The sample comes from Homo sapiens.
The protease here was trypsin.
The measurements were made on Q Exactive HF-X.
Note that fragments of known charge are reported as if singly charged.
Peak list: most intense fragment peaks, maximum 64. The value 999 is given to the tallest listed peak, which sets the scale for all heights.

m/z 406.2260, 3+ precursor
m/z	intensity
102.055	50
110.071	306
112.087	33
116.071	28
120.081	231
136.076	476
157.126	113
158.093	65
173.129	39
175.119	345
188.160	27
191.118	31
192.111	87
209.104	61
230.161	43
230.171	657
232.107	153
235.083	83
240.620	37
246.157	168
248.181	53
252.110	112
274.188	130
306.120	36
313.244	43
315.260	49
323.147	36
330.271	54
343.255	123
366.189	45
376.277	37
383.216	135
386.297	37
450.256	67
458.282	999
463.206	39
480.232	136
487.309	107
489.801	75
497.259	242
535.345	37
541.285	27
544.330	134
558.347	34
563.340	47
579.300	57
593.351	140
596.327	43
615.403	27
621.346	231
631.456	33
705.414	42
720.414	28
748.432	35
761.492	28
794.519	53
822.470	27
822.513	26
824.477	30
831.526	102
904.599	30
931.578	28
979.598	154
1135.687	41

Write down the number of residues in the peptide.
8 residues.

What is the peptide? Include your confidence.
{"[TMT6plex]-LDYVNHAR": "almost certain"}

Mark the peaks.
imm(H): 110.071
imm(R-17): 112.087
imm(Y): 136.076
y1-17: 158.093
y1: 175.119
y3^2+: 192.111
int HA: 209.104
whole tag: 230.171
y4-17^2+: 240.620
y2: 246.157
int NH: 252.110
a1: 315.260
int NHA: 323.147
b1: 343.255
y3-17: 366.189
y3: 383.216
b2: 458.282
y4-17: 480.232
y4: 497.259
y5-17: 579.300
a3: 593.351
y5: 596.327
b3: 621.346
b4: 720.414

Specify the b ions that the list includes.
b1, b2, b3 and b4.

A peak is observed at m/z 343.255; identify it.
m/z 343.255: b1, the first residue (L), charge 1+.

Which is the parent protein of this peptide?
Snurportin-1 (SNUPN, O95149), residues 56 to 63.

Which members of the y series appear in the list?
y1, y2, y3, y4 and y5.